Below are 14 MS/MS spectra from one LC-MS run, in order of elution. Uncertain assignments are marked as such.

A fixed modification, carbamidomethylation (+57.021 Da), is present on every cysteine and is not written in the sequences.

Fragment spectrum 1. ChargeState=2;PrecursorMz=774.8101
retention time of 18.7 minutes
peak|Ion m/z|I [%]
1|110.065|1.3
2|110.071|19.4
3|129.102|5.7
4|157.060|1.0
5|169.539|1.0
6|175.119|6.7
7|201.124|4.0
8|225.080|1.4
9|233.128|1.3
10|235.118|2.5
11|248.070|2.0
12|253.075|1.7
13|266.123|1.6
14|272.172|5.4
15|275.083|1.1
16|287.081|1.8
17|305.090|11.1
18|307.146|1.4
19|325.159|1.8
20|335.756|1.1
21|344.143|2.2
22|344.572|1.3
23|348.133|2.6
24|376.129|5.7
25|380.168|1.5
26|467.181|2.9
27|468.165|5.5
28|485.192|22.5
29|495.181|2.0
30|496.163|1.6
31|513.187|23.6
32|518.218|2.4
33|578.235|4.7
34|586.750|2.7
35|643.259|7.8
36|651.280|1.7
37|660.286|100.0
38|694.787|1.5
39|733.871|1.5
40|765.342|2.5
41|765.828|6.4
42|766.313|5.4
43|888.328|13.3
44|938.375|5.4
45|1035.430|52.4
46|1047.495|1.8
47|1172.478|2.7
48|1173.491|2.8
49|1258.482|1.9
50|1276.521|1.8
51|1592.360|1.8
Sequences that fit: no confident match
Observed mass: 1547.606 Da

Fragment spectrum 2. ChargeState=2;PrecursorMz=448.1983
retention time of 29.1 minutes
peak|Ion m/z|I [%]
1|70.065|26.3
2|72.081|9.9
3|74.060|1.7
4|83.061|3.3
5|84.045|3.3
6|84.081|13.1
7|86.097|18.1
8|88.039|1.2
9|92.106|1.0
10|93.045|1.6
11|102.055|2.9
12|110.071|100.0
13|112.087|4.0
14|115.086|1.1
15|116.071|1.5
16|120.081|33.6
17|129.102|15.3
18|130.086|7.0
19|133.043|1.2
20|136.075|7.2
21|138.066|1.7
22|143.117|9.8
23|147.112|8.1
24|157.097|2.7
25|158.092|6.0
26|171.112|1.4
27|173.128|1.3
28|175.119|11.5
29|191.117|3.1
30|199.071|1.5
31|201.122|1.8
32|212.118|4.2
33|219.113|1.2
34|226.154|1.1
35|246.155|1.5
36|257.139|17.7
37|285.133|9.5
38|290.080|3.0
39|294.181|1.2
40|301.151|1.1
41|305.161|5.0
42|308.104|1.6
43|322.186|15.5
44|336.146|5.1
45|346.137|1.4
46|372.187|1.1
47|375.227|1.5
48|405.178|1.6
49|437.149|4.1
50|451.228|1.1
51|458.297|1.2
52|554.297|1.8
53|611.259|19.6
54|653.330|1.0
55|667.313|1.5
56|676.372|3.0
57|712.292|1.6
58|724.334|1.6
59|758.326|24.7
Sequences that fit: unidentified
Observed mass: 894.382 Da

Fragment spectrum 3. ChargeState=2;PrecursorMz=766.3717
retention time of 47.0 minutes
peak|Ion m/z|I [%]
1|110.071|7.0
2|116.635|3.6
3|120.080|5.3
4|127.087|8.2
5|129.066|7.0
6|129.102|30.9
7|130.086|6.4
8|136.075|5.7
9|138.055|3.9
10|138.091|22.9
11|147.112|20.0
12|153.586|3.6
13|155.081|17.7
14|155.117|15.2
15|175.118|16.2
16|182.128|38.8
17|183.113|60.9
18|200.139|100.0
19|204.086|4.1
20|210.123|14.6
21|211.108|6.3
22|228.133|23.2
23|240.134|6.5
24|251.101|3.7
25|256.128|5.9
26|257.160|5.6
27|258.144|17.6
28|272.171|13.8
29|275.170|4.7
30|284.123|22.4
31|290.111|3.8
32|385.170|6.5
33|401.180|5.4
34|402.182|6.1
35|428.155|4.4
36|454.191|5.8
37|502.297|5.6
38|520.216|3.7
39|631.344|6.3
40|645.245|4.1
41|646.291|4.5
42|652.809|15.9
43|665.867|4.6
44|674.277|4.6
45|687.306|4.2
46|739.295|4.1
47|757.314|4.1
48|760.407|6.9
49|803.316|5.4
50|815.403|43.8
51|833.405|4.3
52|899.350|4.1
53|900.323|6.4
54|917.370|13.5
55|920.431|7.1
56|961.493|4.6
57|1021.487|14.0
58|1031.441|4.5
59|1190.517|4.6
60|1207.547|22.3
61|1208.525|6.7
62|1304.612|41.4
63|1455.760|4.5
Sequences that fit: unknown
Observed mass: 1530.729 Da

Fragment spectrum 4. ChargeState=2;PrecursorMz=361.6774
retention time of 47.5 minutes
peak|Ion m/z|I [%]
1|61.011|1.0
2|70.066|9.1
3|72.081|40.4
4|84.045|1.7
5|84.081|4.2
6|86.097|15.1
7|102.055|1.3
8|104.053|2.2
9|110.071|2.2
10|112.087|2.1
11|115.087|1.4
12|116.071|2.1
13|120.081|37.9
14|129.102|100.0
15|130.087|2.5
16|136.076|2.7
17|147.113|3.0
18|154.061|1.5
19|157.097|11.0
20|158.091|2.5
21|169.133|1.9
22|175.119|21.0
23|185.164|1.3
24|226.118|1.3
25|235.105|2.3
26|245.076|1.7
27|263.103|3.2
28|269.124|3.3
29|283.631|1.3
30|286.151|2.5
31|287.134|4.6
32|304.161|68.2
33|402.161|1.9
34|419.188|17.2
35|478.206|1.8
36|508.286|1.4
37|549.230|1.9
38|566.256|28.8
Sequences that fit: no confident match
Observed mass: 721.340 Da

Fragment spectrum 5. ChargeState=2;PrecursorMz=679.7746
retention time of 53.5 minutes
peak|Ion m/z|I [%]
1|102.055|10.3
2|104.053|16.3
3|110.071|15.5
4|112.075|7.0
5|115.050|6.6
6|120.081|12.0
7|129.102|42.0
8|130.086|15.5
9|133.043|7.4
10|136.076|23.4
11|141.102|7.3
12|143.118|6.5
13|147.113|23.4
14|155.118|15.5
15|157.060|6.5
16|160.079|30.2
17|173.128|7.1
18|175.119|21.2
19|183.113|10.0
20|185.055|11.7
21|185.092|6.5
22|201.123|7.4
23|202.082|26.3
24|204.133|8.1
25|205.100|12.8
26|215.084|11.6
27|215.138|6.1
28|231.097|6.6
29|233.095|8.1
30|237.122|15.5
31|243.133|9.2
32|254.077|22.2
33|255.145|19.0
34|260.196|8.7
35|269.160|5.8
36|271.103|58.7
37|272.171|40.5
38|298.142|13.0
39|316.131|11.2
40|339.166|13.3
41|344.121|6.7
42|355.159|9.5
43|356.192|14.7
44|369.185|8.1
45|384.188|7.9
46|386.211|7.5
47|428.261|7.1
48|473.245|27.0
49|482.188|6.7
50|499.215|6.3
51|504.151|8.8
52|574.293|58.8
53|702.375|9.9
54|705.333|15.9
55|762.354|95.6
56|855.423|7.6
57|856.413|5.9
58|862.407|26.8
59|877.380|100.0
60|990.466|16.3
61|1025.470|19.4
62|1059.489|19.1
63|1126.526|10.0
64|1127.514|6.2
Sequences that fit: unassigned
Observed mass: 1357.535 Da

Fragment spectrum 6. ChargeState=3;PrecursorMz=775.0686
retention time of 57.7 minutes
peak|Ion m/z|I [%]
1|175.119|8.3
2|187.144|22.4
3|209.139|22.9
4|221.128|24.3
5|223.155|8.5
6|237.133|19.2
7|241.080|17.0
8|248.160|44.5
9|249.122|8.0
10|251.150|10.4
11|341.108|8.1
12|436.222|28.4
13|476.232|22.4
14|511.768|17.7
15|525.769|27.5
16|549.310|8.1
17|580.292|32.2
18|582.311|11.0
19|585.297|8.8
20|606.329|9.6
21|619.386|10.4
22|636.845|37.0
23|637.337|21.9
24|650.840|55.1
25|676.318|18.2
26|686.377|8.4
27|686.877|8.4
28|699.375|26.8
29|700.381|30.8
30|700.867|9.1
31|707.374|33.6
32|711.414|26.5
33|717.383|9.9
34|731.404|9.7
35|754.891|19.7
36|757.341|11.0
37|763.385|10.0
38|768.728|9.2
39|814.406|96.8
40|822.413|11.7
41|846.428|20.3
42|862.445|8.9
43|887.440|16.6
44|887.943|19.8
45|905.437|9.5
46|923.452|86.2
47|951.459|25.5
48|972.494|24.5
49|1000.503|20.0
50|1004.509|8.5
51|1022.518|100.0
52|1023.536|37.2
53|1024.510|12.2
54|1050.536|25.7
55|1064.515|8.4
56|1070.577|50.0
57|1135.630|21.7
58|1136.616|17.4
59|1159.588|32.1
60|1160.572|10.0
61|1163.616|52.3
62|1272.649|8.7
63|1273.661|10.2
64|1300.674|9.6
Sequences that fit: no reliable match
Observed mass: 2322.184 Da

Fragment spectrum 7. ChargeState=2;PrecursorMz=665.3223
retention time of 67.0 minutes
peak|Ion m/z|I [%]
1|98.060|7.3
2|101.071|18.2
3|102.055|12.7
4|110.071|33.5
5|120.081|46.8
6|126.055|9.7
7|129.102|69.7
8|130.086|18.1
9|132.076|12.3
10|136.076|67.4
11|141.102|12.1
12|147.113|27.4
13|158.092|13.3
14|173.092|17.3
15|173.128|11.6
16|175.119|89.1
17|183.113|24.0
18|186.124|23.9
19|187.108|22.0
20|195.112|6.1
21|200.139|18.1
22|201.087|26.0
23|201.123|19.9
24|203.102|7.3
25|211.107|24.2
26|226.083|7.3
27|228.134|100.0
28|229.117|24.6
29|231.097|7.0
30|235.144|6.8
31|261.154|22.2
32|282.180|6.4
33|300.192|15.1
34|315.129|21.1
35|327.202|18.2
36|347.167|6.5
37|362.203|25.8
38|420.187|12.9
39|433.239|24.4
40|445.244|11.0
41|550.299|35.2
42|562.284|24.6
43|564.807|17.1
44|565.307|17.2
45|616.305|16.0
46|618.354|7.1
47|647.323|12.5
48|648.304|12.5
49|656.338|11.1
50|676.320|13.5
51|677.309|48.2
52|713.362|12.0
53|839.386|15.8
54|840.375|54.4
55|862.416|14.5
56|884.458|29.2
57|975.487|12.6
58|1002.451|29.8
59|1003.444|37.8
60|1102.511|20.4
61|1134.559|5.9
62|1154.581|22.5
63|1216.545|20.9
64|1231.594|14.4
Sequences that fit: not identified
Observed mass: 1328.630 Da

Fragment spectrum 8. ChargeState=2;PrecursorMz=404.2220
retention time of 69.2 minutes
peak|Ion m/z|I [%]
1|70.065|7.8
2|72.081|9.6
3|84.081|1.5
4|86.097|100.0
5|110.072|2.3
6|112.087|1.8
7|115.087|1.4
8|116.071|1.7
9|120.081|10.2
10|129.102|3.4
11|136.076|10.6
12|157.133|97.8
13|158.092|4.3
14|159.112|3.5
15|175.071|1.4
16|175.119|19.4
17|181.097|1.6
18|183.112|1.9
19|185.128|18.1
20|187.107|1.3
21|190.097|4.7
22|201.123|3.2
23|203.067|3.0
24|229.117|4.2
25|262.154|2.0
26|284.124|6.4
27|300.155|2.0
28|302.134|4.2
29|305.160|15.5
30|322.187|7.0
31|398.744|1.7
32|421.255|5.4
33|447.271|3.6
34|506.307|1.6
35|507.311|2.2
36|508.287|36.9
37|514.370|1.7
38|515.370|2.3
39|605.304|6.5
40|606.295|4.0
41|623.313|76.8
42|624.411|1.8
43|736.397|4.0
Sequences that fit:
  ALDYLGR (about even, 55%)
Observed mass: 806.429 Da
Annotated peaks: 86.10 (immonium L/I), 112.09 (immonium R-NH3), 136.08 (immonium Y), 157.13 (a2), 158.09 (y1-NH3), 175.12 (y1), 185.13 (b2), 201.12 (internal-LD-CO), 229.12 (internal-LD), 300.16 (b3), 508.29 (y4), 605.30 (y5-H2O), 623.31 (y5), 736.40 (y6)

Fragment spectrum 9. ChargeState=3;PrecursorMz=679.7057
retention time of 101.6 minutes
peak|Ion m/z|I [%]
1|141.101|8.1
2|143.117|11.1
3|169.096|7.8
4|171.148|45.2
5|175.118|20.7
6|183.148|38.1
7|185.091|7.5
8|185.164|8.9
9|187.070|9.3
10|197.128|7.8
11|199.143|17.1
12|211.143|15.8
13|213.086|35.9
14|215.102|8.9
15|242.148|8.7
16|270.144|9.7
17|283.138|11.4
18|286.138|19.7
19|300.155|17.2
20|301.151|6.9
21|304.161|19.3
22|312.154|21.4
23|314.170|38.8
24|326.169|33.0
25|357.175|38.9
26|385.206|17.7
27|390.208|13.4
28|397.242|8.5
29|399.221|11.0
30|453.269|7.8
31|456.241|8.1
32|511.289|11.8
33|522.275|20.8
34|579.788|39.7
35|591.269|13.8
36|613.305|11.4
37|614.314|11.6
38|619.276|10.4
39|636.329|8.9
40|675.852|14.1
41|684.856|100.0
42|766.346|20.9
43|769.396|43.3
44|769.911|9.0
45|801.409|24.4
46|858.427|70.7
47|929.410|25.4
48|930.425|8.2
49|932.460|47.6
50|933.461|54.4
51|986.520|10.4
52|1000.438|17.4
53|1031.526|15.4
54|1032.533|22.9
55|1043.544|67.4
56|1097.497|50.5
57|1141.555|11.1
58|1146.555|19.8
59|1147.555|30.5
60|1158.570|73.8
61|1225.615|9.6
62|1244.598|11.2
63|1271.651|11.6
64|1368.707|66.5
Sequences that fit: unassigned
Observed mass: 2036.095 Da
A peptide near this m/z would explain some peaks: VVDALGIPIDGKGPLGTEER, 3+, precursor 679.37. Ions: 175.12 (y1), 199.14 (b2), 304.16 (y2), 314.17 (b3), 385.21 (b4), 591.27 (y5), 801.41 (y7), 858.43 (y8), 986.52 (y9), 1043.54 (y10), 1158.57 (y11), 1271.65 (y12), 1368.71 (y13)

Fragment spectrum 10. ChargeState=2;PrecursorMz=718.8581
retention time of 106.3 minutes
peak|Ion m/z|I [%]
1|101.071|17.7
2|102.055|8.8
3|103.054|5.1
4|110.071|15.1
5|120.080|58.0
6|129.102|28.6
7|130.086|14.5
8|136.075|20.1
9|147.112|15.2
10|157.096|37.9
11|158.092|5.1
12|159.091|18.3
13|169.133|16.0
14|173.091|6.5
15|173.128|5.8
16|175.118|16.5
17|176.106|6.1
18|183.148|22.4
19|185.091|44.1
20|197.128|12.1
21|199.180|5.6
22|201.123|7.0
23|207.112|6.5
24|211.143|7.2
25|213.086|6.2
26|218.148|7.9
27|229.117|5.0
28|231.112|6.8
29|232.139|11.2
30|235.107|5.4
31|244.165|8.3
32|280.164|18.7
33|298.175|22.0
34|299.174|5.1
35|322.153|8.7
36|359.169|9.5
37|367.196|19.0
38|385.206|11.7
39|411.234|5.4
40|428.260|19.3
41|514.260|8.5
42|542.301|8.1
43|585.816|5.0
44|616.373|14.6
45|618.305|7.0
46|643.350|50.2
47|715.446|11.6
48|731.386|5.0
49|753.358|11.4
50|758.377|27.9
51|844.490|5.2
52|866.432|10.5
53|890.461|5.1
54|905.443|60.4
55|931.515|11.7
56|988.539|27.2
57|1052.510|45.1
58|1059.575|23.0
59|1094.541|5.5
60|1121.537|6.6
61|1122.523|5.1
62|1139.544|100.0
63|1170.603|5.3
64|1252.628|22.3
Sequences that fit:
  PISSNAVYDNEVK selected as M+1 (more likely than not, 75%)
Observed mass: 1435.702 Da (M+1 peak)
Annotated peaks: 102.06 (immonium E), 129.10 (y1-H2O), 130.09 (y1-NH3), 136.08 (immonium Y), 147.11 (y1), 183.15 (a2), 211.14 (b2), 280.16 (b3-H2O), 298.18 (b3), 367.20 (b4-H2O), 385.21 (b4)

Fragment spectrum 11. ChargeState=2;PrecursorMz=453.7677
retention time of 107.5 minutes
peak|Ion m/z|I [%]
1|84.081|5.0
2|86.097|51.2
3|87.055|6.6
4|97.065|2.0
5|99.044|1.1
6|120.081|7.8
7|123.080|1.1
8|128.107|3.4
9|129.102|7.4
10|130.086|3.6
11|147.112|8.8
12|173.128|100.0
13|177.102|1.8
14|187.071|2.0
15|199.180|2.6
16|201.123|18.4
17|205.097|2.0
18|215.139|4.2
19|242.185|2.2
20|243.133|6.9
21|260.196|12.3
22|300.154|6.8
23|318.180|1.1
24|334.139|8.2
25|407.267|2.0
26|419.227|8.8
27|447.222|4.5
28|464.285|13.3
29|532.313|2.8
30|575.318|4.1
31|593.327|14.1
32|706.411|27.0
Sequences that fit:
  SLLEGFLK (almost certain, 98%)
Theoretical neutral mass: 905.5222 Da
Mass error: -1.5 ppm
Matched intensity: 92%
Backbone bonds with an ion: 6 of 7
Source protein: non-specific serine/threonine protein kinase (MEDL_25752, A0A8S3S4F5)
Observed mass: 905.521 Da
Order not fixed by the main ion series: S1-L2
Annotated peaks: 84.08 (immonium K-NH3), 86.10 (immonium L/I), 120.08 (immonium F), 129.10 (y1-H2O), 130.09 (y1-NH3), 147.11 (y1), 173.13 (a2), 177.10 (internal-GF-CO), 187.07 (internal-EG), 201.12 (b2), 205.10 (internal-GF), 215.14 (internal-LE-CO), 242.19 (y2-H2O), 243.13 (internal-LE), 260.20 (y2), 300.15 (internal-LEG), 318.18 (internal-GFL), 334.14 (internal-EGF), 407.27 (y3), 447.22 (internal-LEGF), 464.29 (y4), 575.32 (y5-H2O), 593.33 (y5), 706.41 (y6)

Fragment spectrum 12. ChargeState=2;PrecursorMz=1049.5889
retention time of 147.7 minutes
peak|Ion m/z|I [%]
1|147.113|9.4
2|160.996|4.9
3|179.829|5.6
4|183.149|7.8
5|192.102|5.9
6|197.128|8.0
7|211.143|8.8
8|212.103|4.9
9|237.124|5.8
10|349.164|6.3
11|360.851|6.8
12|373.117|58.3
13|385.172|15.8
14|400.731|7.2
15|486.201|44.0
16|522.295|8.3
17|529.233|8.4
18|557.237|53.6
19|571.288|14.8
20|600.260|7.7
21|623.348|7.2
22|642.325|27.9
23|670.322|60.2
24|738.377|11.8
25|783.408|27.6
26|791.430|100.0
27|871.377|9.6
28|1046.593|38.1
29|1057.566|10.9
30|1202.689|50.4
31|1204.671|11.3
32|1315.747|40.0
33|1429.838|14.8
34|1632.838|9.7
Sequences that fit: unidentified
Observed mass: 2097.163 Da

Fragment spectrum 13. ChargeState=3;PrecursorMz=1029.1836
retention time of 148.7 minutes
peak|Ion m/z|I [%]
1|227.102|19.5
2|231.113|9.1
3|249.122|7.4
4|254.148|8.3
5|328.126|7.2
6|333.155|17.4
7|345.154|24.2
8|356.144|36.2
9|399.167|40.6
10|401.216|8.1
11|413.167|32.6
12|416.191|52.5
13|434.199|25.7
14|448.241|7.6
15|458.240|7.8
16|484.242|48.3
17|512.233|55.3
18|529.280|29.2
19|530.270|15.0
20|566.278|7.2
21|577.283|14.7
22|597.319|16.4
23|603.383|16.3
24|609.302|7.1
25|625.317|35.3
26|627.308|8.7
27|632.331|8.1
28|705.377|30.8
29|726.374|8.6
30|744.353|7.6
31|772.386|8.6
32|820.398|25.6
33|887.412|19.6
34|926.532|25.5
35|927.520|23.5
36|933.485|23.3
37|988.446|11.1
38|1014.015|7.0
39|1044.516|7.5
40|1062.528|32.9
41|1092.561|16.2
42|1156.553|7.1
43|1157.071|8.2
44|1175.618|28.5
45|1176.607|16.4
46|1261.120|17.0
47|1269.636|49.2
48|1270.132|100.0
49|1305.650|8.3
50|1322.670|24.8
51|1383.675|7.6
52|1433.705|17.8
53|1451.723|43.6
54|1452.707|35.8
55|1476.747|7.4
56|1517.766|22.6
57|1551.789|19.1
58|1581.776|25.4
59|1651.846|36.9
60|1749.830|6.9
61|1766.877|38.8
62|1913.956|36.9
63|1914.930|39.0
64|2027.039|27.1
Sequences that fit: unidentified
Observed mass: 3084.529 Da

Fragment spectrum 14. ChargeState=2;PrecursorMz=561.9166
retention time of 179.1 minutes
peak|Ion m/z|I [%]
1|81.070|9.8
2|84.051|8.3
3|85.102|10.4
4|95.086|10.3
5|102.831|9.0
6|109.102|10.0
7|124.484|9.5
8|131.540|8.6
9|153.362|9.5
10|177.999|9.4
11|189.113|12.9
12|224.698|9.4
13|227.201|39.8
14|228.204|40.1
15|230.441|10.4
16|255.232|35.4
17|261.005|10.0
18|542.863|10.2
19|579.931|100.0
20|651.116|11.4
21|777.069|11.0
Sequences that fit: no reliable match
Observed mass: 1121.819 Da

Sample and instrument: Organism of origin: Mytilus edulis. Conditions of this sample: material: digestive gland mitochondria; extract: phosphoprotein enrichment; treatment: hypoxia-reoxygenation (10 min anoxia, 15 min reoxygenation). Protease for the digest: trypsin. Mass spectrometer: Q Exactive.